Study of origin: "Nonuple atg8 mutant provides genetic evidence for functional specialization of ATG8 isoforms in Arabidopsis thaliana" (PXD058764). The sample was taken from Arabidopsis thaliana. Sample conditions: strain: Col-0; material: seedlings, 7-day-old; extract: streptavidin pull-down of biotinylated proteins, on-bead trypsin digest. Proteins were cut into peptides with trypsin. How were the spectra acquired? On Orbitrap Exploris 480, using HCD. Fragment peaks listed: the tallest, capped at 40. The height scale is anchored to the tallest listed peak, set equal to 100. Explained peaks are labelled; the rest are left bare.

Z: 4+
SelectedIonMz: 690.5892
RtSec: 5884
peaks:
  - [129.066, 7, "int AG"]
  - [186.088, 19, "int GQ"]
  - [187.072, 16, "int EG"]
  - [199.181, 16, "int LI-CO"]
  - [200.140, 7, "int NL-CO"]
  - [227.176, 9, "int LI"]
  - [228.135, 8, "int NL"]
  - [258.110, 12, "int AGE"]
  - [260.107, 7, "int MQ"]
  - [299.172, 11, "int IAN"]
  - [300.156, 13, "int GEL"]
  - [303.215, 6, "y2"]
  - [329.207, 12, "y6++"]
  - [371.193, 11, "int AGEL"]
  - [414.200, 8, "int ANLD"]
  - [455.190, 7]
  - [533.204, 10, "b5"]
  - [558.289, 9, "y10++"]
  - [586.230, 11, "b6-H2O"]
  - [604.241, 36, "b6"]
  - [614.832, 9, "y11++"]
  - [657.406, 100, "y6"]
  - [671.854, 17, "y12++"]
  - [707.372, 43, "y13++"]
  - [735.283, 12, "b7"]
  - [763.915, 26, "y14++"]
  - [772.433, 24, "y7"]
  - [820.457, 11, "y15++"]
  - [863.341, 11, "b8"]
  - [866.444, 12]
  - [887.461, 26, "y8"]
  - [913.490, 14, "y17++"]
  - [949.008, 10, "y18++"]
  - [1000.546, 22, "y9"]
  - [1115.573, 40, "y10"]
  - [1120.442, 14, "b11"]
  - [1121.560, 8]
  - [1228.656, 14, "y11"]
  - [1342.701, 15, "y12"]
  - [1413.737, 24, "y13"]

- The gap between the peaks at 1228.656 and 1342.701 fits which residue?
  The match is asparagine (N): gap 114.045, residue mass 114.043.

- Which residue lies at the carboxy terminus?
  Lysine, symbol K.

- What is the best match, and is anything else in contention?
    MSEGQAMQAGELIANLDLDDPSAVRK (very strong, 99%)

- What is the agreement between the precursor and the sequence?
  The calculated value is m/z 690.5889, and the resulting error is +0.4 ppm.

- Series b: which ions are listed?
  b5, b6, b7, b8 and b11.

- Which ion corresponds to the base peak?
  m/z 657.406, ion y6, the last 6 residues (PSAVRK), charge 1+.

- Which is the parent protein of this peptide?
  Acetyl-CoA carboxylase 1 (ACC1, Q38970), residues 728 to 753 (other genes whose proteins hold it: 3).